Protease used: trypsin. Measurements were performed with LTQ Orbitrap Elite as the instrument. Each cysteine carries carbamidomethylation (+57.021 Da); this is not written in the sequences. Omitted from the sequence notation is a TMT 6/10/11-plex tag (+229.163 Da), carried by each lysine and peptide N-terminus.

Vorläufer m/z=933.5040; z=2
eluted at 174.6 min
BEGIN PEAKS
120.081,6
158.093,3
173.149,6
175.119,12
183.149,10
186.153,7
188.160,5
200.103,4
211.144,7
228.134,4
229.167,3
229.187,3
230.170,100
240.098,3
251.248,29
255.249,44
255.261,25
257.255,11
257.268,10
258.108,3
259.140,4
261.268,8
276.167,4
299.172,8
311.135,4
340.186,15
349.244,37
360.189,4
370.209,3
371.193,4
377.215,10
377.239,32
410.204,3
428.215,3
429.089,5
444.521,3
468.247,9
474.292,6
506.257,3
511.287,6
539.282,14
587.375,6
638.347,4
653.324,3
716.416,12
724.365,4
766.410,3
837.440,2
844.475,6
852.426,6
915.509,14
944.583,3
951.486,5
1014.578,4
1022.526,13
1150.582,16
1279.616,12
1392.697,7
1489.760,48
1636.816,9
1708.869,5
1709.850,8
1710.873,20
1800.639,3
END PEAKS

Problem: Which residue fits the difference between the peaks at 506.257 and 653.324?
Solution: The residue matching the gap of 147.067 is phenylalanine (F), residue mass 147.068.

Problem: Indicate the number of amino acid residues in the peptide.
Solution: Number of residues: 14.

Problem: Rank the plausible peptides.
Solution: FPLEQAVQAFETTR - 0.99

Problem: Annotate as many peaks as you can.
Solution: 175.119 -> y1, 276.167 -> y2, 377.215 -> y3, 506.257 -> y4, 653.324 -> y5, 724.365 -> y6, 852.426 -> y7, 951.486 -> y8, 1022.526 -> y9, 1150.582 -> y10, 1279.616 -> y11, 1392.697 -> y12, 377.239 -> b1, 474.292 -> b2, 587.375 -> b3, 716.416 -> b4, 844.475 -> b5, 915.509 -> b6, 1014.578 -> b7, 158.093 -> y1-NH3, 259.140 -> y2-NH3, 360.189 -> y3-NH3, 349.244 -> a1, 183.149 -> internal PL-CO, 200.103 -> internal QA, 211.144 -> internal PL, 228.134 -> internal VQ, 240.098 -> internal EQ-H2O, 258.108 -> internal EQ, 299.172 -> internal QAV, 340.186 -> internal PLE, 370.209 -> internal AVQA, 371.193 -> internal LEQ, 428.215 -> internal EQAV, 468.247 -> internal PLEQ, 539.282 -> internal PLEQA, 638.347 -> internal PLEQAV, 120.081 -> imm F, 230.170 -> cleaved tag

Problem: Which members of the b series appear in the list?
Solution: b1, b2, b3, b4, b5, b6 and b7.

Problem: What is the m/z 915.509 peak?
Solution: The peak at m/z 915.509 comes from b6, that is, the first 6 residues (FPLEQA), charge 1+.

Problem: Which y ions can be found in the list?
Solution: y1, y2, y3, y4, y5, y6, y7, y8, y9, y10, y11 and y12.